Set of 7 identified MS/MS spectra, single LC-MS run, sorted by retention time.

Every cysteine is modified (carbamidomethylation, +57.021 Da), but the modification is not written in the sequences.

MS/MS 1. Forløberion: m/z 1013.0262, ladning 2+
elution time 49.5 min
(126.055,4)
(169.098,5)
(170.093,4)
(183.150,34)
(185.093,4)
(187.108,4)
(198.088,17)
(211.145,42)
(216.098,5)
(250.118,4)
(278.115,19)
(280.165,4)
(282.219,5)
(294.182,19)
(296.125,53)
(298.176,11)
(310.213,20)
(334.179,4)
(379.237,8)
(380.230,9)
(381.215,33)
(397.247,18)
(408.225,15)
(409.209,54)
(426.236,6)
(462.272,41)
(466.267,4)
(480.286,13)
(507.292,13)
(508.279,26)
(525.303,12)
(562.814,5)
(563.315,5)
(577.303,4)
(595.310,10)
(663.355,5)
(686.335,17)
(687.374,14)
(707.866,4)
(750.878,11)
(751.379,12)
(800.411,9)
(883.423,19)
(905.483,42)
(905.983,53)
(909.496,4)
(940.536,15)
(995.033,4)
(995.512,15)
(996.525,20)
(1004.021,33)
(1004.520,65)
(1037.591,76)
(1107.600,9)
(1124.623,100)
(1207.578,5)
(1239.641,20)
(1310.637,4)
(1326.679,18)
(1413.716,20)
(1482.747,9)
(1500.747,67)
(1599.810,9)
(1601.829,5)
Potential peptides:
1) QSPLVSSSDSPPRPQPAFK (almost certain)
Mods: none
Error: +2.5 ppm
Taxon: Homo sapiens
Neutral mass: 2024.038 Da
Residues the ladder does not order: Q1-S2, P3-L4, P12-Q15, P16-A17, F18-K19
Assigned peaks:
(126.055,4) <unassigned>
(169.098,5) <int PA>
(170.093,4) <unassigned>
(183.150,34) <int PL-CO>
(185.093,4) <int SP>
(187.108,4) <int VS>
(198.088,17) <b2-H2O>
(211.145,42) <int PL>
(216.098,5) <b2>
(250.118,4) <unassigned>
(278.115,19) <unassigned>
(280.165,4) <int SPL-H2O>
(282.219,5) <unassigned>
(294.182,19) <y2>
(296.125,53) <b3-NH3>
(298.176,11) <int SPL>
(310.213,20) <int PLV>
(334.179,4) <unassigned>
(379.237,8) <unassigned>
(380.230,9) <unassigned>
(381.215,33) <unassigned>
(397.247,18) <int SPLV>
(408.225,15) <b4-H2O>
(409.209,54) <b4-NH3>
(426.236,6) <b4>
(462.272,41) <y4>
(466.267,4) <unassigned>
(480.286,13) <unassigned>
(507.292,13) <b5-H2O>
(508.279,26) <b5-NH3>
(525.303,12) <b5>
(562.814,5) <y10²⁺>
(563.315,5) <y10²⁺+i>
(577.303,4) <unassigned>
(595.310,10) <b6-NH3>
(663.355,5) <unassigned>
(686.335,17) <unassigned>
(687.374,14) <unassigned>
(707.866,4) <unassigned>
(750.878,11) <y14²⁺>
(751.379,12) <y14²⁺+i>
(800.411,9) <y15²⁺>
(883.423,19) <b9-H2O>
(905.483,42) <y17²⁺>
(905.983,53) <y17²⁺+i>
(909.496,4) <unassigned>
(940.536,15) <y8>
(995.033,4) <unassigned>
(995.512,15) <unassigned>
(996.525,20) <unassigned>
(1004.021,33) <p-H2O²⁺>
(1004.520,65) <p-NH3²⁺>
(1037.591,76) <y9>
(1107.600,9) <y10-NH3>
(1124.623,100) <y10>
(1207.578,5) <unassigned>
(1239.641,20) <y11>
(1310.637,4) <unassigned>
(1326.679,18) <y12>
(1413.716,20) <y13>
(1482.747,9) <y14-H2O>
(1500.747,67) <y14>
(1599.810,9) <y15>
(1601.829,5) <unassigned>

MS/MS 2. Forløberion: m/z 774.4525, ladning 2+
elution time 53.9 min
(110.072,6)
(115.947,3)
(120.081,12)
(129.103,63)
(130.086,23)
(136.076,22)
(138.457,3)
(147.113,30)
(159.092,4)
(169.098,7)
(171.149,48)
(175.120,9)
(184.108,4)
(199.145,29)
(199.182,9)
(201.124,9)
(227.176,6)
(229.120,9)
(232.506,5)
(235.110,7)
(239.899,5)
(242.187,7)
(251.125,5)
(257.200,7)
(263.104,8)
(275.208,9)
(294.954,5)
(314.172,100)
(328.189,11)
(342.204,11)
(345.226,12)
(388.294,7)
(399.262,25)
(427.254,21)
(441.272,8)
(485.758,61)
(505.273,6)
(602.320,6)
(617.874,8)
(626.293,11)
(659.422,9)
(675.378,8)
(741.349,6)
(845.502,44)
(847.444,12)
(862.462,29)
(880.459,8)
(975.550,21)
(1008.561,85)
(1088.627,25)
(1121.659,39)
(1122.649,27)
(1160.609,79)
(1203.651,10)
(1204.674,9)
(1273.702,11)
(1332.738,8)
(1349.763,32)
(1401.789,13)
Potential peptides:
1) VVDLLYWRDIKK (almost certain)
Mods: none
Error: +2.1 ppm
Taxon: Homo sapiens
Neutral mass: 1546.890 Da
Residues the ladder does not order: R8-D9
Assigned peaks:
(110.072,6) <unassigned>
(115.947,3) <unassigned>
(120.081,12) <unassigned>
(129.103,63) <y1-H2O>
(130.086,23) <y1-NH3>
(136.076,22) <imm(Y)>
(138.457,3) <unassigned>
(147.113,30) <y1>
(159.092,4) <imm(W)>
(169.098,7) <unassigned>
(171.149,48) <a2>
(175.120,9) <unassigned>
(184.108,4) <unassigned>
(199.145,29) <b2>
(199.182,9) <int LL-CO>
(201.124,9) <int DL-CO>
(227.176,6) <int LL>
(229.120,9) <int DL>
(232.506,5) <unassigned>
(235.110,7) <unassigned>
(239.899,5) <unassigned>
(242.187,7) <int IK>
(251.125,5) <unassigned>
(257.200,7) <y2-H2O>
(263.104,8) <unassigned>
(275.208,9) <y2>
(294.954,5) <unassigned>
(314.172,100) <b3>
(328.189,11) <int VDL>
(342.204,11) <int DLL>
(345.226,12) <unassigned>
(388.294,7) <y3>
(399.262,25) <a4>
(427.254,21) <b4>
(441.272,8) <int VDLL>
(485.758,61) <unassigned>
(505.273,6) <unassigned>
(602.320,6) <unassigned>
(617.874,8) <y9²⁺>
(626.293,11) <unassigned>
(659.422,9) <y5>
(675.378,8) <y10²⁺>
(741.349,6) <unassigned>
(845.502,44) <y6>
(847.444,12) <unassigned>
(862.462,29) <unassigned>
(880.459,8) <unassigned>
(975.550,21) <unassigned>
(1008.561,85) <y7>
(1088.627,25) <unassigned>
(1121.659,39) <y8>
(1122.649,27) <unassigned>
(1160.609,79) <b9>
(1203.651,10) <unassigned>
(1204.674,9) <unassigned>
(1273.702,11) <b10>
(1332.738,8) <y10-NH3>
(1349.763,32) <y10>
(1401.789,13) <b11>

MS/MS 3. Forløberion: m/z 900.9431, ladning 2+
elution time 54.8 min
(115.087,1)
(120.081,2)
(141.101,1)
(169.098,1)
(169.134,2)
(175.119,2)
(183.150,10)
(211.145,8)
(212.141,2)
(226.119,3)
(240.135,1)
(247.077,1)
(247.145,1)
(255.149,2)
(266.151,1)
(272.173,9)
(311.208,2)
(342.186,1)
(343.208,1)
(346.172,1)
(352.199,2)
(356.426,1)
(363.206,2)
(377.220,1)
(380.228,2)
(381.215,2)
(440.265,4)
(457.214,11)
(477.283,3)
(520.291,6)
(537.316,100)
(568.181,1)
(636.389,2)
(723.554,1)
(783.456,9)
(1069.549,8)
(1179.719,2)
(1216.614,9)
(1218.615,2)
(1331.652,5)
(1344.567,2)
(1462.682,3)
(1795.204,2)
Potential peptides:
1) GAPLMDFGNDFVPPAPR (almost certain)
Mods: none
Error: +2.9 ppm
Taxon: Homo sapiens
Neutral mass: 1799.872 Da
Residues the ladder does not order: G1-P3, G8-D10
Assigned peaks:
(115.087,1) <unassigned>
(120.081,2) <imm(F)>
(141.101,1) <int AP-CO>
(169.098,1) <int AP>
(169.134,2) <unassigned>
(175.119,2) <y1>
(183.150,10) <int PL-CO>
(211.145,8) <int PL>
(212.141,2) <unassigned>
(226.119,3) <b3>
(240.135,1) <unassigned>
(247.077,1) <int MD>
(247.145,1) <int FV>
(255.149,2) <y2-NH3>
(266.151,1) <int PPA>
(272.173,9) <y2>
(311.208,2) <unassigned>
(342.186,1) <int PLM>
(343.208,1) <y3>
(346.172,1) <unassigned>
(352.199,2) <unassigned>
(356.426,1) <unassigned>
(363.206,2) <int PPAP>
(377.220,1) <unassigned>
(380.228,2) <unassigned>
(381.215,2) <unassigned>
(440.265,4) <y4>
(457.214,11) <int PLMD>
(477.283,3) <unassigned>
(520.291,6) <y5-NH3>
(537.316,100) <y5>
(568.181,1) <unassigned>
(636.389,2) <y6>
(723.554,1) <unassigned>
(783.456,9) <y7>
(1069.549,8) <y10>
(1179.719,2) <unassigned>
(1216.614,9) <y11>
(1218.615,2) <unassigned>
(1331.652,5) <y12>
(1344.567,2) <unassigned>
(1462.682,3) <y13>
(1795.204,2) <unassigned>

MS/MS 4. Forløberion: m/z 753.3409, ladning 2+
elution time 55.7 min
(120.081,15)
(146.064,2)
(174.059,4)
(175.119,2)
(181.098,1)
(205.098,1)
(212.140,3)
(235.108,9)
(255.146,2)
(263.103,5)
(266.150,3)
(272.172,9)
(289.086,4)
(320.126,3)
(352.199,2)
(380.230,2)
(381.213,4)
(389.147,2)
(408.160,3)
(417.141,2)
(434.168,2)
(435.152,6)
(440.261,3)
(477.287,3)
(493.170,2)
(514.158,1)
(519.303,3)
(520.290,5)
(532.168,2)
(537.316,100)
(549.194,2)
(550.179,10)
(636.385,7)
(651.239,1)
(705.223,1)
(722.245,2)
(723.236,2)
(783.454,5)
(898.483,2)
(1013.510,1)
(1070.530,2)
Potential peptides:
1) [+43.0058]-MDFGNDFVPPAPR (highly likely)
Mods: carbamylation on the N-terminus
Error: -6.4 ppm
Taxon: Homo sapiens
Neutral mass: 1504.667 Da
Residues the ladder does not order: M1-N5, P10-A11
Assigned peaks:
(120.081,15) <imm(F)>
(146.064,2) <unassigned>
(174.059,4) <unassigned>
(175.119,2) <y1>
(181.098,1) <unassigned>
(205.098,1) <int FG>
(212.140,3) <unassigned>
(235.108,9) <int DF-CO>
(255.146,2) <y2-NH3>
(263.103,5) <int DF>
(266.150,3) <int PPA>
(272.172,9) <y2>
(289.086,4) <unassigned>
(320.126,3) <int DFG>
(352.199,2) <unassigned>
(380.230,2) <unassigned>
(381.213,4) <unassigned>
(389.147,2) <unassigned>
(408.160,3) <unassigned>
(417.141,2) <unassigned>
(434.168,2) <int DFGN>
(435.152,6) <unassigned>
(440.261,3) <y4>
(477.287,3) <unassigned>
(493.170,2) <unassigned>
(514.158,1) <unassigned>
(519.303,3) <unassigned>
(520.290,5) <y5-NH3>
(532.168,2) <unassigned>
(537.316,100) <y5>
(549.194,2) <unassigned>
(550.179,10) <unassigned>
(636.385,7) <y6>
(651.239,1) <unassigned>
(705.223,1) <unassigned>
(722.245,2) <unassigned>
(723.236,2) <b6>
(783.454,5) <y7>
(898.483,2) <y8>
(1013.510,1) <unassigned>
(1070.530,2) <unassigned>

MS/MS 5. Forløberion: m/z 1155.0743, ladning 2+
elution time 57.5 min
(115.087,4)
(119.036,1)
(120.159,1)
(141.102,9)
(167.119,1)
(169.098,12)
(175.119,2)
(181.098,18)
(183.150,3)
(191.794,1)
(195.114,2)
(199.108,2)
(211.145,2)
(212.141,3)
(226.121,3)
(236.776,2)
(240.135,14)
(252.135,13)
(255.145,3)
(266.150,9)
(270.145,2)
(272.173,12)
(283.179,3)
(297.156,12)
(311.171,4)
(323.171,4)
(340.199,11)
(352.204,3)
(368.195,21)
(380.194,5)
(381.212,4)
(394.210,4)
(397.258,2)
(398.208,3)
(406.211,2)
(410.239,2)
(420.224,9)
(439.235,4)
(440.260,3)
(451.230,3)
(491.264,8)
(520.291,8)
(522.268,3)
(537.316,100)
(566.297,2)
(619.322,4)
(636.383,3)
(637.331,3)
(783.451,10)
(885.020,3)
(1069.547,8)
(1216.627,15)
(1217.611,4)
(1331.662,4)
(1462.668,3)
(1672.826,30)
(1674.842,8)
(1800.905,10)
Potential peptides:
1) PTAPAAGAPLMDFGNDFVPPAPR (almost certain)
Mods: none
Error: +1.3 ppm
Taxon: Homo sapiens
Neutral mass: 2308.134 Da
Residues the ladder does not order: P1-T2, P4-A6, P9-L10, G14-D16, P20-A21
Assigned peaks:
(115.087,4) <unassigned>
(119.036,1) <unassigned>
(120.159,1) <unassigned>
(141.102,9) <int AP-CO>
(167.119,1) <int PP-CO>
(169.098,12) <int AP>
(175.119,2) <y1>
(181.098,18) <b2-H2O>
(183.150,3) <int PL-CO>
(191.794,1) <unassigned>
(195.114,2) <int PP>
(199.108,2) <b2>
(211.145,2) <int PL>
(212.141,3) <unassigned>
(226.121,3) <int GAP>
(236.776,2) <unassigned>
(240.135,14) <int APA>
(252.135,13) <b3-H2O>
(255.145,3) <y2-NH3>
(266.150,9) <int PPA>
(270.145,2) <b3>
(272.173,12) <y2>
(283.179,3) <unassigned>
(297.156,12) <int PAAG>
(311.171,4) <int APAA>
(323.171,4) <unassigned>
(340.199,11) <unassigned>
(352.204,3) <unassigned>
(368.195,21) <int PAAGA>
(380.194,5) <unassigned>
(381.212,4) <unassigned>
(394.210,4) <unassigned>
(397.258,2) <unassigned>
(398.208,3) <unassigned>
(406.211,2) <unassigned>
(410.239,2) <unassigned>
(420.224,9) <b5-H2O>
(439.235,4) <unassigned>
(440.260,3) <y4>
(451.230,3) <unassigned>
(491.264,8) <b6-H2O>
(520.291,8) <y5-NH3>
(522.268,3) <unassigned>
(537.316,100) <y5>
(566.297,2) <b7>
(619.322,4) <b8-H2O>
(636.383,3) <y6>
(637.331,3) <b8>
(783.451,10) <y7>
(885.020,3) <unassigned>
(1069.547,8) <y10>
(1216.627,15) <y11>
(1217.611,4) <unassigned>
(1331.662,4) <y12>
(1462.668,3) <y13>
(1672.826,30) <y15>
(1674.842,8) <unassigned>
(1800.905,10) <y17>

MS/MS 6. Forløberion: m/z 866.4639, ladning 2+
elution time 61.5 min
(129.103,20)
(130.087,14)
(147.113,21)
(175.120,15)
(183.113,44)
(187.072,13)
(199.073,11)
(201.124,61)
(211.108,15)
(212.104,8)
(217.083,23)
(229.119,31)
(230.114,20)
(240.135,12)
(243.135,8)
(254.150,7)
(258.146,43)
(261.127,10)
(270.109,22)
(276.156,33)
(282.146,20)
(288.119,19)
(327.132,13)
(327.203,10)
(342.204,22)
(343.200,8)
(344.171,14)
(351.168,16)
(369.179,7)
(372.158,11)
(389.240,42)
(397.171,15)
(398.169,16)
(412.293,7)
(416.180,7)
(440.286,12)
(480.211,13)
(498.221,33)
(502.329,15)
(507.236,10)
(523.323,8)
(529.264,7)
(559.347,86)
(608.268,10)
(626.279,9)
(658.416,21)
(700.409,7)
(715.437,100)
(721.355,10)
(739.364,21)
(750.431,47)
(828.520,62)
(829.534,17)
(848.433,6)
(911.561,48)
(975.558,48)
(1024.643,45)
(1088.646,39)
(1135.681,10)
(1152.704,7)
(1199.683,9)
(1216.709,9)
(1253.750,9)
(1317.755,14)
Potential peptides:
1) EVADTQLM[+15.9949]LGVGLIEK (almost certain)
Mods: oxidation on M8
Error: +0.5 ppm
Taxon: Homo sapiens
Neutral mass: 1730.913 Da
Residues the ladder does not order: E1-V2, A3-D4
Assigned peaks:
(129.103,20) <y1-H2O>
(130.087,14) <y1-NH3>
(147.113,21) <y1>
(175.120,15) <unassigned>
(183.113,44) <unassigned>
(187.072,13) <int AD>
(199.073,11) <int DT-H2O>
(201.124,61) <a2>
(211.108,15) <b2-H2O>
(212.104,8) <int TQ-H2O>
(217.083,23) <int DT>
(229.119,31) <b2>
(230.114,20) <int TQ>
(240.135,12) <unassigned>
(243.135,8) <int IE>
(254.150,7) <unassigned>
(258.146,43) <y2-H2O>
(261.127,10) <int LM[+15.9949]>
(270.109,22) <int ADT-H2O>
(276.156,33) <y2>
(282.146,20) <b3-H2O>
(288.119,19) <int ADT>
(327.132,13) <unassigned>
(327.203,10) <int LGVG>
(342.204,22) <unassigned>
(343.200,8) <int TQL>
(344.171,14) <unassigned>
(351.168,16) <unassigned>
(369.179,7) <unassigned>
(372.158,11) <unassigned>
(389.240,42) <y3>
(397.171,15) <b4-H2O>
(398.169,16) <unassigned>
(412.293,7) <unassigned>
(416.180,7) <int ADTQ>
(440.286,12) <unassigned>
(480.211,13) <unassigned>
(498.221,33) <b5-H2O>
(502.329,15) <y4>
(507.236,10) <unassigned>
(523.323,8) <unassigned>
(529.264,7) <unassigned>
(559.347,86) <y5>
(608.268,10) <unassigned>
(626.279,9) <b6-H2O>
(658.416,21) <y6>
(700.409,7) <unassigned>
(715.437,100) <y7>
(721.355,10) <unassigned>
(739.364,21) <b7-H2O>
(750.431,47) <unassigned>
(828.520,62) <y8>
(829.534,17) <unassigned>
(848.433,6) <unassigned>
(911.561,48) <y9-CH4SO>
(975.558,48) <y9>
(1024.643,45) <y10-CH4SO>
(1088.646,39) <y10>
(1135.681,10) <unassigned>
(1152.704,7) <y11-CH4SO>
(1199.683,9) <y11-NH3>
(1216.709,9) <y11>
(1253.750,9) <y12-CH4SO>
(1317.755,14) <y12>

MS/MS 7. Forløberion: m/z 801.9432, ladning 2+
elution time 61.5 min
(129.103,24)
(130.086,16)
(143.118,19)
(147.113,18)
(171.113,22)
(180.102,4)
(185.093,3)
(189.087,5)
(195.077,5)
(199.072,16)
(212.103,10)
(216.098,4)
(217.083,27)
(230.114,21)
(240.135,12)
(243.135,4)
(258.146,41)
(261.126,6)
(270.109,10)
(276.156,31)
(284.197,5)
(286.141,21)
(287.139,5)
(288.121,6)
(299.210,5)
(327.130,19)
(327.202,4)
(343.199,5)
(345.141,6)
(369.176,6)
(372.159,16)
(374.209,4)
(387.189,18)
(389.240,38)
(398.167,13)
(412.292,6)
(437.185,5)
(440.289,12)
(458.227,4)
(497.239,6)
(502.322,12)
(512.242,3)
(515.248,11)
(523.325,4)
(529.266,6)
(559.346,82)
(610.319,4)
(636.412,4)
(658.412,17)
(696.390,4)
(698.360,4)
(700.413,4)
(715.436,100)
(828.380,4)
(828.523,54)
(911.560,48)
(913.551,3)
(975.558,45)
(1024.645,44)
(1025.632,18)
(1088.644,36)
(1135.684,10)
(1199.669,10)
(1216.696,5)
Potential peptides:
1) VADTQLM[+15.9949]LGVGLIEK (almost certain)
Mods: oxidation on M7
Error: +1.2 ppm
Taxon: Homo sapiens
Neutral mass: 1601.872 Da
Residues the ladder does not order: V1-A2
Assigned peaks:
(129.103,24) <y1-H2O>
(130.086,16) <y1-NH3>
(143.118,19) <a2>
(147.113,18) <y1>
(171.113,22) <b2>
(180.102,4) <unassigned>
(185.093,3) <unassigned>
(189.087,5) <int DT-CO>
(195.077,5) <unassigned>
(199.072,16) <int DT-H2O>
(212.103,10) <int TQ-H2O>
(216.098,4) <unassigned>
(217.083,27) <int DT>
(230.114,21) <int TQ>
(240.135,12) <unassigned>
(243.135,4) <int IE>
(258.146,41) <a3>
(261.126,6) <int LM[+15.9949]>
(270.109,10) <int ADT-H2O>
(276.156,31) <y2>
(284.197,5) <int GLI>
(286.141,21) <b3>
(287.139,5) <unassigned>
(288.121,6) <int ADT>
(299.210,5) <unassigned>
(327.130,19) <int DTQ-H2O>
(327.202,4) <int LGVG>
(343.199,5) <int TQL>
(345.141,6) <int DTQ>
(369.176,6) <b4-H2O>
(372.159,16) <unassigned>
(374.209,4) <int LM[+15.9949]L>
(387.189,18) <b4>
(389.240,38) <y3>
(398.167,13) <unassigned>
(412.292,6) <unassigned>
(437.185,5) <unassigned>
(440.289,12) <unassigned>
(458.227,4) <int DTQL>
(497.239,6) <b5-H2O>
(502.322,12) <y4>
(512.242,3) <unassigned>
(515.248,11) <b5>
(523.325,4) <unassigned>
(529.266,6) <unassigned>
(559.346,82) <y5>
(610.319,4) <b6-H2O>
(636.412,4) <unassigned>
(658.412,17) <y6>
(696.390,4) <unassigned>
(698.360,4) <unassigned>
(700.413,4) <unassigned>
(715.436,100) <y7>
(828.380,4) <unassigned>
(828.523,54) <y8>
(911.560,48) <y9-CH4SO>
(913.551,3) <unassigned>
(975.558,45) <y9>
(1024.645,44) <y10-CH4SO>
(1025.632,18) <unassigned>
(1088.644,36) <y10>
(1135.684,10) <unassigned>
(1199.669,10) <y11-NH3>
(1216.696,5) <y11>

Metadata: The sample was obtained from Homo sapiens. Fragmentation technique: HCD.